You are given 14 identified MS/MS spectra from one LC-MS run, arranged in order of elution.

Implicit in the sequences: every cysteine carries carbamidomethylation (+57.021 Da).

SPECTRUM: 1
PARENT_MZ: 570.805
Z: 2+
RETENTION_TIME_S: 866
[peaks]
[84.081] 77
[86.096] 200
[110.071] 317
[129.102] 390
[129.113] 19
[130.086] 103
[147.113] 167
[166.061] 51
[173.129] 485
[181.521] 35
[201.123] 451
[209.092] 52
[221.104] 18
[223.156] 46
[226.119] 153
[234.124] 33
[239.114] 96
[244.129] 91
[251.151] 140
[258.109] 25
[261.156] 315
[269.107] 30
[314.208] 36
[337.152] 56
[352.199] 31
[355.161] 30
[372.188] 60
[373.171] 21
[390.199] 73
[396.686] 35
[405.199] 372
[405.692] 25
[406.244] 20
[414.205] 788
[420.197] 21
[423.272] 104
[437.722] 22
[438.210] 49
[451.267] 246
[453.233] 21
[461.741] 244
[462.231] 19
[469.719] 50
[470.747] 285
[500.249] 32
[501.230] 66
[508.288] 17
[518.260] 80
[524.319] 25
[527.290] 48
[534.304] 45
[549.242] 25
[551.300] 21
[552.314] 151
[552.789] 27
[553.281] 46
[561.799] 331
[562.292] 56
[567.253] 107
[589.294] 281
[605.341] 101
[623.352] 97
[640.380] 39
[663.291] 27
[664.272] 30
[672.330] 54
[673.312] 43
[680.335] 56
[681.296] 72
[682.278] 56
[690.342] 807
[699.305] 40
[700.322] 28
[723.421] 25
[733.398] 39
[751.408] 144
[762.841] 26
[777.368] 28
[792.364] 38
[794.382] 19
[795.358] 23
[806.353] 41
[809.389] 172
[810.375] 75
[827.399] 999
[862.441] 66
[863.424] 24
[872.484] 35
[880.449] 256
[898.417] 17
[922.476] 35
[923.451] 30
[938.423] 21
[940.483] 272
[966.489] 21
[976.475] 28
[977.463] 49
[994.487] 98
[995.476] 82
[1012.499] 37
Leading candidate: SLIHTAQENK - 99%
Chemical formula: C48H81N15O17
Protein: Uncharacterized protein (TGME49_231410, A0A125YYF7)
Position in protein: 302-311
Annotation:
ion	m/z
y1	147.113
y2	261.156
y3	390.199
y4	518.260
y5	589.294
y6	690.342
y7	827.399
y7++	414.205
y8	940.483
y8++	470.747
y9++	527.290
b2	201.123
b3	314.208
b4	451.267
b5	552.314
b6	623.352
b7	751.408
b8	880.449
b9	994.487
y1-H2O	129.102
y1-NH3	130.086
y2-NH3	244.129
y3-H2O	372.188
y3-NH3	373.171
y4-H2O	500.249
y4-NH3	501.230
y6-H2O	672.330
y6-NH3	673.312
y7-H2O	809.389
y7-NH3	810.375
y7-H2O++	405.199
y7-NH3++	405.692
y8-H2O	922.476
y8-NH3	923.451
y8-H2O++	461.741
y8-NH3++	462.231
b5-H2O	534.304
b6-H2O	605.341
b7-H2O	733.398
b8-H2O	862.441
b8-NH3	863.424
b9-H2O	976.475
b9-NH3	977.463
a2	173.129
a4	423.272
a5	524.319
a7	723.421
parent-H2O++	561.799
parent-NH3++	562.292
int. HT-H2O	221.104
int. IH-CO	223.156
int. HT	239.114
int. IH	251.151
int. QE	258.109
int. IHT	352.199
int. HTAQ	438.210
K-NH3 immonium	84.081
L/I immonium	86.096
H immonium	110.071

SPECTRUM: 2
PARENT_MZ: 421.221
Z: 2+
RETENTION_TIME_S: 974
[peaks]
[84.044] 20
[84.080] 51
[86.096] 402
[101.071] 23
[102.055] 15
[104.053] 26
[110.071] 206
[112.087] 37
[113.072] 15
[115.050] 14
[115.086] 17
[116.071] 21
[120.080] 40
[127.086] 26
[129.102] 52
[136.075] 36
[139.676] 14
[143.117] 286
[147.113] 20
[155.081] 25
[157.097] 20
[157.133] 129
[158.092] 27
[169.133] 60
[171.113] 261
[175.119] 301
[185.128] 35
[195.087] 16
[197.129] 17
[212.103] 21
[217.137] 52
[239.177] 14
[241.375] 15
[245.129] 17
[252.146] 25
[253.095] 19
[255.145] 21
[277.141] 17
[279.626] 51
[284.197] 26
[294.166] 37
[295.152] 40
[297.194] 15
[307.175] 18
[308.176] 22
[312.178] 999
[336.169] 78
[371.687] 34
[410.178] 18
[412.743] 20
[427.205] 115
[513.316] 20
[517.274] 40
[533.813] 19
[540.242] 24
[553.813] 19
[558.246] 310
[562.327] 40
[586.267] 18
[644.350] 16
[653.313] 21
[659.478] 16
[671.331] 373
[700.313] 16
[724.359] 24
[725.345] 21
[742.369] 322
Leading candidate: VALMDHR - 99%
Chemical formula: C35H60N12O10S
Protein: RING-type E3 ubiquitin transferase (TGME49_261450, S8GLX9)
Position in protein: 680-686
Annotation:
ion	m/z
y1	175.119
y2	312.178
y3	427.205
y4	558.246
y4++	279.626
y5	671.331
y5++	336.169
y6	742.369
y6++	371.687
b2	171.113
b3	284.197
y1-NH3	158.092
y2-H2O	294.166
y2-NH3	295.152
y3-NH3	410.178
y5-H2O	653.313
y6-H2O	724.359
y6-NH3	725.345
a2	143.117
int. AL-CO	157.133
int. AL	185.128
int. DH	253.095
L/I immonium	86.096
M immonium	104.053
H immonium	110.071
R-NH3 immonium	112.087

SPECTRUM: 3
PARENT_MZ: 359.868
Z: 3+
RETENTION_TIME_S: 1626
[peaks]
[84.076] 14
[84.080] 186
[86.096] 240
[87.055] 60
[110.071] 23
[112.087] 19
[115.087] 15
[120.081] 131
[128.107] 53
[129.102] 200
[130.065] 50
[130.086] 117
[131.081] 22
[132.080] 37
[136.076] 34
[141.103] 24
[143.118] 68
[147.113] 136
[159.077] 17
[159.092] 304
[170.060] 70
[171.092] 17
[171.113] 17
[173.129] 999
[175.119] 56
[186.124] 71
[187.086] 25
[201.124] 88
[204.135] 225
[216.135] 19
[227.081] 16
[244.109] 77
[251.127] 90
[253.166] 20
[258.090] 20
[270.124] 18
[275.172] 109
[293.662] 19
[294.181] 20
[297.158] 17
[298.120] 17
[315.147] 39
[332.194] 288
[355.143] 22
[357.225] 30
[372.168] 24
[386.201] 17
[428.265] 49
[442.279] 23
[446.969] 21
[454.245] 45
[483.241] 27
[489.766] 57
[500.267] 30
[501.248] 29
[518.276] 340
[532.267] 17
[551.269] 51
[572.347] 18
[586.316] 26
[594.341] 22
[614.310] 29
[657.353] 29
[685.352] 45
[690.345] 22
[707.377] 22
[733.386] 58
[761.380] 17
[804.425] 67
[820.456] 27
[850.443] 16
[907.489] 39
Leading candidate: VASLRPCFK - 99%
Chemical formula: C48H80N14O12S
Protein: Acetyl-CoA acetyltransferase (TGME49_301120, A0A125YTZ3)
Position in protein: 250-258
Annotation:
ion	m/z
y1	147.113
y2	294.181
y4	551.269
y5	707.377
y6	820.456
y7	907.489
y7++	454.245
y8++	489.766
b2	171.113
y1-H2O	129.102
y1-NH3	130.086
y5-NH3	690.345
a2	143.118
K-NH3 immonium	84.080
L/I immonium	86.096
R-NH3 immonium	112.087
F immonium	120.081

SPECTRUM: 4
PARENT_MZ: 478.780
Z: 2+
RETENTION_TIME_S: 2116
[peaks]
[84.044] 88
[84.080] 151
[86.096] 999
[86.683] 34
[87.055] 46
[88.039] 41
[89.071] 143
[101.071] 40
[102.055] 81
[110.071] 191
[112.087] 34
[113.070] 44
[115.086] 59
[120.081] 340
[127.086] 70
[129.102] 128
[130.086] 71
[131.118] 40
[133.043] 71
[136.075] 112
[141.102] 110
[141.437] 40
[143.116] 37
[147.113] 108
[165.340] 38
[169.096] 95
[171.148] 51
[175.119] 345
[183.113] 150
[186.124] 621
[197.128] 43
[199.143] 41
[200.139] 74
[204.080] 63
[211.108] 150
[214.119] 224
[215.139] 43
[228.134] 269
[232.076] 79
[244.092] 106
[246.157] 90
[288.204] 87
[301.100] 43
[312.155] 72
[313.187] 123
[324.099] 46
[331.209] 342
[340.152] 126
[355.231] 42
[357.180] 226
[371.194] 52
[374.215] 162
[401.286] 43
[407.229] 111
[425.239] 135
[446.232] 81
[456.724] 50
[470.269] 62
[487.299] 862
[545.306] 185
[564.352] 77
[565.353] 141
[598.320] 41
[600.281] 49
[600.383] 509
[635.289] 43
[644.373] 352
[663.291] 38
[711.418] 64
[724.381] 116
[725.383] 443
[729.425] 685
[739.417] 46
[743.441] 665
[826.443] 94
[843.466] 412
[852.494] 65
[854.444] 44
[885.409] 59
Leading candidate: LNELQLAR - 99%
Chemical formula: C41H73N13O13
Protein: Pre-rRNA processing protein (TGME49_225125, S8GF05)
Position in protein: 2617-2624
Annotation:
ion	m/z
y1	175.119
y2	246.157
y4	487.299
y5	600.383
y6	729.425
y7	843.466
b2	228.134
b3	357.180
b5	598.320
y7-NH3	826.443
b2-NH3	211.108
b3-NH3	340.152
a2	200.139
int. NE	244.092
int. QLA	313.187
int. LQL	355.231
int. ELQ	371.194
E-H2O immonium	84.044
L/I immonium	86.096
N immonium	87.055
Q immonium	101.071
E immonium	102.055
R-NH3 immonium	112.087

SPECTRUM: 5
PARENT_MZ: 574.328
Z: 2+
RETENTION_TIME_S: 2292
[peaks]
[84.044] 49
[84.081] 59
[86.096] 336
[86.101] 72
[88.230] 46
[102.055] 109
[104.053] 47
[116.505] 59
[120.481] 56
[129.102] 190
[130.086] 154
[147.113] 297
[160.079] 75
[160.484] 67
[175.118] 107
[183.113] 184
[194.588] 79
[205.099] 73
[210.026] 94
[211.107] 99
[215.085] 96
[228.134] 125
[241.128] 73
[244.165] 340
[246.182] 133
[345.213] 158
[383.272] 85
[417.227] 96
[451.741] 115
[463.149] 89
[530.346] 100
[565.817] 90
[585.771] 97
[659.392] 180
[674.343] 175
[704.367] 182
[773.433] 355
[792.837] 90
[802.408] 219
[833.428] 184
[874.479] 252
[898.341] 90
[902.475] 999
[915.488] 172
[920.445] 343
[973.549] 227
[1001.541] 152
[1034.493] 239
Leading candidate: RLIFENEVK - 99%
Chemical formula: C52H86N14O15
Protein: Acetyl-CoA carboxylase ACC1 (ACC1, S8FE00)
Position in protein: 1573-1581
Annotation:
ion	m/z
y1	147.113
y2	246.182
b3	383.272
b4	530.346
b5	659.392
b6	773.433
b7	902.475
b7++	451.741
b8	1001.541
y1-H2O	129.102
y1-NH3	130.086
a7	874.479
a8	973.549
parent-NH3++	565.817
E-H2O immonium	84.044
K-NH3 immonium	84.081
L/I immonium	86.096
E immonium	102.055

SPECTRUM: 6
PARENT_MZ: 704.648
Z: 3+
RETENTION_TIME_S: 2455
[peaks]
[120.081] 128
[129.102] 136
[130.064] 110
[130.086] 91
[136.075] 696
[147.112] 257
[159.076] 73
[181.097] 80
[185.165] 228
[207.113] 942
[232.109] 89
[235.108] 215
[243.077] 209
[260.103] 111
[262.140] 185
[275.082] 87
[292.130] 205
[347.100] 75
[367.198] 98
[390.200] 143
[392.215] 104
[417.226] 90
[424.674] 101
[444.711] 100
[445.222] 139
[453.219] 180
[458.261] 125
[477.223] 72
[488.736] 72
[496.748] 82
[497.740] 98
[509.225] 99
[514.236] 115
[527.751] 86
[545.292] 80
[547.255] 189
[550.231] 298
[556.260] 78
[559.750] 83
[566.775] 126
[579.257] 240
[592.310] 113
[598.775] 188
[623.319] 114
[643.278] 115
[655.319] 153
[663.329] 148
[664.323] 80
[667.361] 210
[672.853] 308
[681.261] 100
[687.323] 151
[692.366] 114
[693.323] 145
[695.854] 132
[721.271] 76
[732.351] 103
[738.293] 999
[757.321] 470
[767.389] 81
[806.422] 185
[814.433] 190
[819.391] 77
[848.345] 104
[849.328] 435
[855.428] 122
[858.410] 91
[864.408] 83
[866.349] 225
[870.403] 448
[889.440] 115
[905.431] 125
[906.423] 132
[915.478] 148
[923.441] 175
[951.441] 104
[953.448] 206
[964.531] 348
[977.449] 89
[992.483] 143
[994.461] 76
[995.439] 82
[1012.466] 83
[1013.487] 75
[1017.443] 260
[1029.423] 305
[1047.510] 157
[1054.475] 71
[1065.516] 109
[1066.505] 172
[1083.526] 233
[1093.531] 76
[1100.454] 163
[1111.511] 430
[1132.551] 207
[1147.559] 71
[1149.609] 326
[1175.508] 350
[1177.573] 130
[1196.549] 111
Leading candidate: QPHVFASSSAAYQGMCNEK - 99%
Chemical formula: C89H134N26O30S2
Protein: Myosin F (TGME49_278870, A0A125YRU2)
Position in protein: 175-193
Annotation:
ion	m/z
y1	147.112
y3	390.200
y4	550.231
y5	681.261
y6	738.293
y7	866.349
y8	1029.423
y9	1100.454
b7	767.389
b11	1083.526
y1-H2O	129.102
y1-NH3	130.086
y6-NH3	721.271
y7-H2O	848.345
y7-NH3	849.328
y7-H2O++	424.674
b4-NH3	445.222
b6-NH3	663.329
b9-H2O	923.441
b10-H2O	994.461
b10-H2O++	497.740
b11-H2O	1065.516
b11-NH3	1066.505
F immonium	120.081
Y immonium	136.075
Another precursor seems to contribute: SFGTM(ox)INEM(ox)GYK [z=2] - b2 235.108, b3 292.130, y3 367.198, y4 514.236, y5 643.278, y6 757.321, y7 870.403, y8 1017.443, y10 1175.508

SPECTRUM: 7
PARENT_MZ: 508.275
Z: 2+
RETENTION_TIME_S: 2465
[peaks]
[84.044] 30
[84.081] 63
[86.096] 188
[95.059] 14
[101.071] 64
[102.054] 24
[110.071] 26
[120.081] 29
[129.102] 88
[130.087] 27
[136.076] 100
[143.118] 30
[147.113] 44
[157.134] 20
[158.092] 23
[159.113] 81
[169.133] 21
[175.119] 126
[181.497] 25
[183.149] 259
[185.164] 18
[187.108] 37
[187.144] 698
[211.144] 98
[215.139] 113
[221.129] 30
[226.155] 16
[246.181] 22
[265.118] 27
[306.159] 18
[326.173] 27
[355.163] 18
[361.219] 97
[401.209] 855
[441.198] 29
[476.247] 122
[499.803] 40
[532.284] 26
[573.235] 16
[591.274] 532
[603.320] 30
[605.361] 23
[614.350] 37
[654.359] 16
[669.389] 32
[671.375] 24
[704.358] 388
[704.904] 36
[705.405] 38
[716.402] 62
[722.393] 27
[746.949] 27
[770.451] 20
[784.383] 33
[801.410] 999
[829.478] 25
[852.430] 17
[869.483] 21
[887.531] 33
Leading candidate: TIPLDDSVR - 99%
Chemical formula: C43H74N12O16
Protein: Transmembrane protein (TGME49_304500, A0A125YXJ4)
Position in protein: 177-185
Annotation:
ion	m/z
y1	175.119
y3	361.219
y4	476.247
y5	591.274
y6	704.358
y7	801.410
y7++	401.209
b2	215.139
y1-NH3	158.092
y7-NH3	784.383
a2	187.144
int. SV-CO	159.113
int. IP-CO	183.149
int. SV	187.108
int. IP	211.144
int. PLD	326.173
int. PLDD	441.198
L/I immonium	86.096

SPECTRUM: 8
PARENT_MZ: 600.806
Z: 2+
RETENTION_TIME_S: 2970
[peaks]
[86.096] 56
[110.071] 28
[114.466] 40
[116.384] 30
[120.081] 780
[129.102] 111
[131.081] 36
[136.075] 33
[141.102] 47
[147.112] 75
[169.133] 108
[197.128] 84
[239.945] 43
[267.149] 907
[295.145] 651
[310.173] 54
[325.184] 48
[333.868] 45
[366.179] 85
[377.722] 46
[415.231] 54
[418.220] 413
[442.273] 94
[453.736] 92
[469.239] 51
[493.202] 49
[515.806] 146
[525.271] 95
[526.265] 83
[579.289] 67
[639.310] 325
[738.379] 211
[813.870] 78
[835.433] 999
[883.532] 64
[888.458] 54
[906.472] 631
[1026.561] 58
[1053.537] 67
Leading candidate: FFAPVNSQYK - 99%
Chemical formula: C58H81N13O15
Protein: Inner membrane complex protein IMC2A (IMC2A, S8G6H2)
Position in protein: 718-727
Annotation:
ion	m/z
y1	147.112
y2	310.173
y4	525.271
y5	639.310
y6	738.379
y7	835.433
y7++	418.220
y8	906.472
y8++	453.736
y9	1053.537
b2	295.145
b3	366.179
y1-H2O	129.102
y8-H2O	888.458
a2	267.149
int. PV-CO	169.133
int. PV	197.128
int. NSQY	493.202
int. PVNSQ	526.265
F immonium	120.081
Y immonium	136.075

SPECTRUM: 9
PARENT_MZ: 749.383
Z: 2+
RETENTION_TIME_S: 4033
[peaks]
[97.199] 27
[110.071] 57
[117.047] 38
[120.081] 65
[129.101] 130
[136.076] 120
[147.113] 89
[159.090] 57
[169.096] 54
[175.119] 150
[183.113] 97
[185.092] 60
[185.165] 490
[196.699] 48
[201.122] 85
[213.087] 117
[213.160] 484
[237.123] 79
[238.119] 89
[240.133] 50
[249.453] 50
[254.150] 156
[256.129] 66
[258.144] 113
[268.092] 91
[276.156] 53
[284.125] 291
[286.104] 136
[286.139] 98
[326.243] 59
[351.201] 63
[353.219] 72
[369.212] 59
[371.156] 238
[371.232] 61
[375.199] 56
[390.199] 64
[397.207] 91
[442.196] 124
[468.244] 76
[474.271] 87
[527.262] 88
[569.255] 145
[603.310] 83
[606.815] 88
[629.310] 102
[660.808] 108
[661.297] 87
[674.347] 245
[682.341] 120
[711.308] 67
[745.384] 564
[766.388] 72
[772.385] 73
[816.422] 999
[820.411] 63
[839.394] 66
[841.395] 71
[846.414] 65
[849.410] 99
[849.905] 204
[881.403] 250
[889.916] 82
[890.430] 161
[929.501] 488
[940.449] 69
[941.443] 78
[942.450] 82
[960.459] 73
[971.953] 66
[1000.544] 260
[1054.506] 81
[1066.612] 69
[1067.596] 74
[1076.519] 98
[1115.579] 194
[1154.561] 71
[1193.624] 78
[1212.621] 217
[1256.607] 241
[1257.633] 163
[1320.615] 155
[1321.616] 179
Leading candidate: LGDPDALAAAEVAER - 99%
Chemical formula: C63H104N18O24
Protein: CBF/Mak21 family protein (TGME49_319658, A0A125YPA7)
Position in protein: 381-395
Annotation:
ion	m/z
y1	175.119
y3	375.199
y4	474.271
y5	603.310
y6	674.347
y7	745.384
y8	816.422
y9	929.501
y10	1000.544
y11	1115.579
y12	1212.621
y12++	606.815
b3	286.139
b6	569.255
b7	682.341
a3	258.144
int. PDA	284.125
int. PDAL	397.207
int. PDALA	468.244

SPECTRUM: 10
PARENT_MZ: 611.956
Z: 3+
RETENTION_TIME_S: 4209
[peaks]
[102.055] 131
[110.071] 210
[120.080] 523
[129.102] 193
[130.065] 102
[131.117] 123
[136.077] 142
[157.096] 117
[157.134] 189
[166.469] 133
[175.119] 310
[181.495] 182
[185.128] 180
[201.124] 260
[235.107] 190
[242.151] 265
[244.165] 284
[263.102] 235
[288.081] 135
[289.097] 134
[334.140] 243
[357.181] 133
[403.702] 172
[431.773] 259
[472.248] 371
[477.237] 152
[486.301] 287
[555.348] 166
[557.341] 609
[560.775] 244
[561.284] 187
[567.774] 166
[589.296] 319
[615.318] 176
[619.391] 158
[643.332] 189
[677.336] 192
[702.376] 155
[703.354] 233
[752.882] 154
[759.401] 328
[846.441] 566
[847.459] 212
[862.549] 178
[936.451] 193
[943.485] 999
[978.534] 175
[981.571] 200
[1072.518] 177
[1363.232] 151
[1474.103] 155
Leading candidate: CQDSWLTPSSDAPTIR - 90%
Chemical formula: C77H120N22O28S
Protein: Microtubule associated protein SPM2 (SPM2, S8GR18)
Position in protein: 296-311
Annotation:
ion	m/z
y1	175.119
y4	486.301
y5	557.341
y7	759.401
y8	846.441
y9	943.485
y9++	472.248
b2	289.097

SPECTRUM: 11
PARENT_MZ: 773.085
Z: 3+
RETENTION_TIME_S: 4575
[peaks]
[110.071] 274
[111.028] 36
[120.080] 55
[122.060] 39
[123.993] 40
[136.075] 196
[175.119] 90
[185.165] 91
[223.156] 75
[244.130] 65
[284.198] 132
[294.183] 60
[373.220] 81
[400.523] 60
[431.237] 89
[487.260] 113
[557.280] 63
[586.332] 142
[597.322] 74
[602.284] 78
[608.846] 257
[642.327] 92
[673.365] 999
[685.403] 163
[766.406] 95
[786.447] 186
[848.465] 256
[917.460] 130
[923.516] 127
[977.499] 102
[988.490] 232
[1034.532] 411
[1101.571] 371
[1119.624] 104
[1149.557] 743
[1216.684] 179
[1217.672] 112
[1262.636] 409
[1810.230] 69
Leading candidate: LVYEHFQALPPVHLPAATSAR - 90%
Chemical formula: C108H165N29O28
Protein: Uncharacterized protein (TGME49_217680, S8EUV4)
Position in protein: 908-928
Annotation:
ion	m/z
y1	175.119
y7	673.365
y8	786.447
y9	923.516
y11	1119.624
y12	1216.684
y12++	608.846
b5	642.327
b7	917.460
b8	988.490
b9	1101.571
b13++	766.406
b4-H2O	487.260
a2	185.165
int. AAT	244.130
int. PPV	294.183
H immonium	110.071
F immonium	120.080
Y immonium	136.075

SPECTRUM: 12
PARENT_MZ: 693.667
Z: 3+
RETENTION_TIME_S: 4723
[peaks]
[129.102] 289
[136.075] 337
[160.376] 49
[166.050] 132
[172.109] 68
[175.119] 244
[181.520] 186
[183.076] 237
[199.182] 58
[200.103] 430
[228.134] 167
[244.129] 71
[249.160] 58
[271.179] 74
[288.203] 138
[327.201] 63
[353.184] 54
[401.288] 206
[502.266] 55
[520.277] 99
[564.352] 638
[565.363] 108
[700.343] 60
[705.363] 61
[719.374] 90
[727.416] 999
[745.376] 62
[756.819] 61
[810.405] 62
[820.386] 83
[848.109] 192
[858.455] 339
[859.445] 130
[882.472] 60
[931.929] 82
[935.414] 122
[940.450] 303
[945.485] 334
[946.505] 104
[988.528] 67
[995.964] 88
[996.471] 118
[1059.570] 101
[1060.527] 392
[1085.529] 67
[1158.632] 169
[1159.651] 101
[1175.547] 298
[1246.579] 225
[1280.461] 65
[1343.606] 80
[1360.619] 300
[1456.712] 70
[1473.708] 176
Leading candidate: AQYDKLNADDSMYYILR - 99%
Chemical formula: C92H139N23O30S
Protein: Uncharacterized protein (TGME49_286600, S8FBH9)
Position in protein: 317-333
Annotation:
ion	m/z
y1	175.119
y2	288.203
y3	401.288
y4	564.352
y5	727.416
y6	858.455
y7	945.485
y9	1175.547
y10	1246.579
y11	1360.619
y12	1473.708
y15++	940.450
b2	200.103
b6	719.374
y2-NH3	271.179
y11-NH3	1343.606
y15-NH3++	931.929
y16-NH3++	995.964
b2-NH3	183.076
a2	172.109
int. LN	228.134
int. DK	244.129
int. YDKL	520.277
Y immonium	136.075
y16-NH3++ isotope	996.471

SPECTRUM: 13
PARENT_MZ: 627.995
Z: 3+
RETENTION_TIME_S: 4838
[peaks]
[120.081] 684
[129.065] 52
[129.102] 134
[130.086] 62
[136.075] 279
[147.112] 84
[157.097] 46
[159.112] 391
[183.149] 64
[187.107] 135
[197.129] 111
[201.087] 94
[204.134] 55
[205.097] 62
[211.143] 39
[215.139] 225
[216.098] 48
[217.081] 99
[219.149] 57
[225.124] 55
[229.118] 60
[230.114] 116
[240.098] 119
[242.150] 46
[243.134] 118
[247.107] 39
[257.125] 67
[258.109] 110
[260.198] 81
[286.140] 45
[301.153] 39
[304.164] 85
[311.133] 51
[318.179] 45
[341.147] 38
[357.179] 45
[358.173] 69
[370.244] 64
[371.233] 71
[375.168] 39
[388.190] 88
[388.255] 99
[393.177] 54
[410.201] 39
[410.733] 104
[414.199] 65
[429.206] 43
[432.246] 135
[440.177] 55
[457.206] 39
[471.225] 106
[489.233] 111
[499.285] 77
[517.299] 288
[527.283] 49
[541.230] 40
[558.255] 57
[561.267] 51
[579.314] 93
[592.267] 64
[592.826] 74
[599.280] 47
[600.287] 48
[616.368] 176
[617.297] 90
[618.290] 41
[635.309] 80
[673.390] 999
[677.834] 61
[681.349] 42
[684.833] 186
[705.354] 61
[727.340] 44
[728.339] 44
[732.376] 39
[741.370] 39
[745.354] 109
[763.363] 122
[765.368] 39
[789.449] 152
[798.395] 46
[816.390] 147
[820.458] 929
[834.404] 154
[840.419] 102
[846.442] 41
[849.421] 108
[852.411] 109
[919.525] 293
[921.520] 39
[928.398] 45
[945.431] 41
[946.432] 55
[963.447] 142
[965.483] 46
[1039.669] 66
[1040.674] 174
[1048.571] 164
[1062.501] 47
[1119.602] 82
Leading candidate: ELYTQQAEVFGVEQLK - 99%
Chemical formula: C85H132N20O28
Protein: Rhoptry neck protein RON1 (RON1, A0A125YHF5)
Position in protein: 240-255
Annotation:
ion	m/z
y1	147.112
y2	260.198
y3	388.255
y4	517.299
y5	616.368
y6	673.390
y7	820.458
y7++	410.733
y8	919.525
y9	1048.571
y10	1119.602
b2	243.134
b5	635.309
b6	763.363
b7	834.404
b8	963.447
y1-H2O	129.102
y1-NH3	130.086
y3-H2O	370.244
y3-NH3	371.233
y4-H2O	499.285
b2-H2O	225.124
b3-H2O	388.190
b4-H2O	489.233
b5-H2O	617.297
b6-H2O	745.354
b7-H2O	816.390
b8-H2O	945.431
a2	215.139
int. GV	157.097
int. AE	201.087
int. FG	205.097
int. EV	229.118
int. TQ	230.114
int. EQ-H2O	240.098
int. QL	242.150
int. QQ	257.125
int. EQ	258.109
int. GVE	286.140
int. VFG	304.164
int. VEQ	357.179
int. TQQ	358.173
int. YTQ-H2O	375.168
int. YTQ	393.177
int. GVEQ	414.199
int. QQAE	457.206
F immonium	120.081
Y immonium	136.075

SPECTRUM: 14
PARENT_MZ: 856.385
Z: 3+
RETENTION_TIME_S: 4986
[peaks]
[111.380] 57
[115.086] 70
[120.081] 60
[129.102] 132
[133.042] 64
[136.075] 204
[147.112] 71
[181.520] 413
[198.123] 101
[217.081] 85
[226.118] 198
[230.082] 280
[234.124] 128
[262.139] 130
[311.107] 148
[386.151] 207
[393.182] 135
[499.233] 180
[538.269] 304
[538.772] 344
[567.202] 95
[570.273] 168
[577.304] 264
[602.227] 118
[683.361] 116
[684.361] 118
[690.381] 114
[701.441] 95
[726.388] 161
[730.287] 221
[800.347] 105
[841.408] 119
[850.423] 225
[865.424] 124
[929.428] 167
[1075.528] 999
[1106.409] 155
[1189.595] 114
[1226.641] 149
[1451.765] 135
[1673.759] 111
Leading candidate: YM(ox)AGYQCTDATTLPQCIALMDK - 99%
Chemical formula: C108H171N27O37S4
Protein: Anonymous antigen-1, putative (TGME49_312630, S8ERI9)
Position in protein: 223-244
Annotation:
ion	m/z
y1	147.112
y2	262.139
y3	393.182
y5	577.304
y6	690.381
y7	850.423
y9	1075.528
y9++	538.269
b2	311.107
b5	602.227
b6	730.287
b9	1106.409
y1-H2O	129.102
int. PQ-CO	198.123
int. TD	217.081
int. PQ	226.118
int. PQC	386.151
int. LPQC	499.233
int. PQCIA	570.273
int. PQCIAL	683.361
C(cam) immonium	133.042
Y immonium	136.075
y9++ isotope	538.772

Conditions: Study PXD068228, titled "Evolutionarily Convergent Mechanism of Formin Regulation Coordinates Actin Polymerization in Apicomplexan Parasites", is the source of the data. The sample was sourced from Toxoplasma gondii ME49. Sample details: strain: ME49; extract: in-gel tryptic digest. The proteins underwent trypsin digestion. The mass spectrometer was Orbitrap Eclipse.